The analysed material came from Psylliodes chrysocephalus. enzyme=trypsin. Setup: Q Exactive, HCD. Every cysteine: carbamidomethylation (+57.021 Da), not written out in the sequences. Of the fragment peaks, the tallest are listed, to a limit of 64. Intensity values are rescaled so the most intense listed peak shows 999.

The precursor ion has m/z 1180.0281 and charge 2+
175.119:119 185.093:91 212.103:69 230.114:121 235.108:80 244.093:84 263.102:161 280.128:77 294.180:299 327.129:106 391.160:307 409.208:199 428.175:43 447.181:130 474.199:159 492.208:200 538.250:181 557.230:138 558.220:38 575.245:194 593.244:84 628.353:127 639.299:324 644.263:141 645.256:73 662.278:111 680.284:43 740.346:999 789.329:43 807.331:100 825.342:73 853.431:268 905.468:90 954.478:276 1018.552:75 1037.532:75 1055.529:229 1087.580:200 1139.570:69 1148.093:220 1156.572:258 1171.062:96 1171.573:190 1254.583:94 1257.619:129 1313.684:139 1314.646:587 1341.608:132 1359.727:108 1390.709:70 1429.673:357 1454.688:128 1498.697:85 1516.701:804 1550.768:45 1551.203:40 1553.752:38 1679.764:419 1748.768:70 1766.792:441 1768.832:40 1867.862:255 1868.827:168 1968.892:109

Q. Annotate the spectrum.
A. 294.180 = y2; 409.208 = y3; 538.250 = y4; 639.299 = y5; 740.346 = y6; 853.431 = y7; 954.478 = y8; 1055.529 = y9; 1156.572 = y10; 1257.619 = y11; 1314.646 = y12; 1429.673 = y13; 1516.701 = y14; 1679.764 = y15; 1766.792 = y16; 1968.892 = y18; 263.102 = b2; 391.160 = b3; 492.208 = b4; 680.284 = b6; 1498.697 = y14-H2O; 474.199 = b4-H2O; 575.245 = b5-H2O; 662.278 = b6-H2O; 825.342 = b7-H2O; 235.108 = a2; 212.103 = int. QT-H2O; 230.114 = int. QT; 244.093 = int. DQ

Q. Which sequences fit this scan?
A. FDQTTSYSN(deam)GTTTTITTEDFK - 0.99

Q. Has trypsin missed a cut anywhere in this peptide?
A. No.

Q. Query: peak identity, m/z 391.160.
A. The peak at m/z 391.160 belongs to b3, i.e. the first 3 residues (FDQ), charge 1+.

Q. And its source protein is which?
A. Titin (PSYICH_LOCUS13344, A0A9P0D1M7), residues 166 to 186.

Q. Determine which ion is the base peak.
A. The identity of the m/z 740.346 peak is y6: the last 6 residues (TTEDFK), charge 1+.